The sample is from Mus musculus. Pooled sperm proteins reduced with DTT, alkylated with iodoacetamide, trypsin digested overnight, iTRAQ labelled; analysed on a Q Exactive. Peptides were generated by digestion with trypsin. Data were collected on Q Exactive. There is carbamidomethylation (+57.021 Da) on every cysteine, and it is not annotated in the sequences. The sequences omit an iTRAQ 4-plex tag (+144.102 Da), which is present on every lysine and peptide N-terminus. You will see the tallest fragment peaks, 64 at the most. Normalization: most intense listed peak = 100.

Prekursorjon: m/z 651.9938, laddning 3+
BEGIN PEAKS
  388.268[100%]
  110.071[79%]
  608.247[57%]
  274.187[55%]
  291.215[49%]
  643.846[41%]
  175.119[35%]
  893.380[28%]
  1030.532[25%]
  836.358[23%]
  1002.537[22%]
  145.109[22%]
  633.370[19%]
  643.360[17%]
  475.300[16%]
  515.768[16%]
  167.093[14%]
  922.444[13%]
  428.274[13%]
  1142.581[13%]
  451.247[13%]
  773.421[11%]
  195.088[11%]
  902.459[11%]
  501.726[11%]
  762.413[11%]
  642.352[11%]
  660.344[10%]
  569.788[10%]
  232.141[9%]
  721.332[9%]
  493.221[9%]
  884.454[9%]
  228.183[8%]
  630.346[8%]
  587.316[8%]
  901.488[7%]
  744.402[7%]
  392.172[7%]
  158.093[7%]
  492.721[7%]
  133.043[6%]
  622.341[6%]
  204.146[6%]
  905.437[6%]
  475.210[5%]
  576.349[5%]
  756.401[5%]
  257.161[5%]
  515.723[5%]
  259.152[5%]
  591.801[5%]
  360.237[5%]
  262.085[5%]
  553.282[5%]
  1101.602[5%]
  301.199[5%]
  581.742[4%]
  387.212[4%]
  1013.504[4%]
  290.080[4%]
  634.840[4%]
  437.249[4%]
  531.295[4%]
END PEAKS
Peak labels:
291.215 y1 +K
428.274 y2 +H
259.152 b1 +N
387.212 b2 +Q
553.282 b7++
274.187 y1-NH3
110.071 H immonium
145.109 cleaved tag
Interpretation: NQMAEKDEYEHK
Assignment confidence: highly likely, 90%
Elemental formula: C75[13C]9H132N21[15N]3O27S | Precursor mass error: -1.6 ppm | Intensity explained: 24% | Bonds covered: 5 of 11 | Measured neutral mass: 1952.960 Da